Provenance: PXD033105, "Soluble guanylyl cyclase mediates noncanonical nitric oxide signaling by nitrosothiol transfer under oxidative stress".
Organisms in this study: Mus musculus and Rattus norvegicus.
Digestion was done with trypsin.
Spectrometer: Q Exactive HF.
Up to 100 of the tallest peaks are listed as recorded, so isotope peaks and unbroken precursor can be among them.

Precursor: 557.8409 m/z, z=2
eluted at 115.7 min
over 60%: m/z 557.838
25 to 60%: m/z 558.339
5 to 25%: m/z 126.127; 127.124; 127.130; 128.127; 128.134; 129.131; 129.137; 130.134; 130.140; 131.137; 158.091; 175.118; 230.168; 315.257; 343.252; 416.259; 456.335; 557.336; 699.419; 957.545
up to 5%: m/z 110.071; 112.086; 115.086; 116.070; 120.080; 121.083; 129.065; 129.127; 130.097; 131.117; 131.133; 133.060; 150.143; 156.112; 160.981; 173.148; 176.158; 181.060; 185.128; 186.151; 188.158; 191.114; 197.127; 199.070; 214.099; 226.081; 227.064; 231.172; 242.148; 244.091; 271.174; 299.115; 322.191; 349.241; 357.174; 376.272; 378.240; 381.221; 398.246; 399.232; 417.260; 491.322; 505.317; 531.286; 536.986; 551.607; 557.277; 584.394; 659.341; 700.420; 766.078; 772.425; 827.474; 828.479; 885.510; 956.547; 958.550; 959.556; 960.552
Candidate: [+229.1629]-LLQDQLR, probability 0.98
Formula: C46[13C]4H88N13[15N]O14
Explained intensity: 83%
Bond coverage: 6 of 6
Stretches of unproven order: none
Peak assignments: 175.118 y1, 416.259 y3, 531.286 y4, 659.341 y5, 772.425 y6, 343.252 b1, 456.335 b2, 584.394 b3, 699.419 b4, 827.474 b5, 158.091 y1-NH3, 271.174 y2-NH3, 398.246 y3-H2O, 399.232 y3-NH3, 315.257 a1, 557.838 precursor^2, 242.148 int(LQ), 244.091 int(QD), 357.174 int(LQD), 112.086 immonium R-NH3, 230.168 intact tag, 126.127 tag reporter, 127.124 tag reporter, 127.130 tag reporter, 128.127 tag reporter, 128.134 tag reporter, 129.127 tag reporter, 129.131 tag reporter, 129.137 tag reporter, 130.134 tag reporter, 130.140 tag reporter, 131.133 tag reporter, 131.137 tag reporter, 231.172 intact tag iso1, 417.260 y3 iso1, 558.339 precursor^2 iso1, 700.420 b4 iso1, 828.479 b5 iso1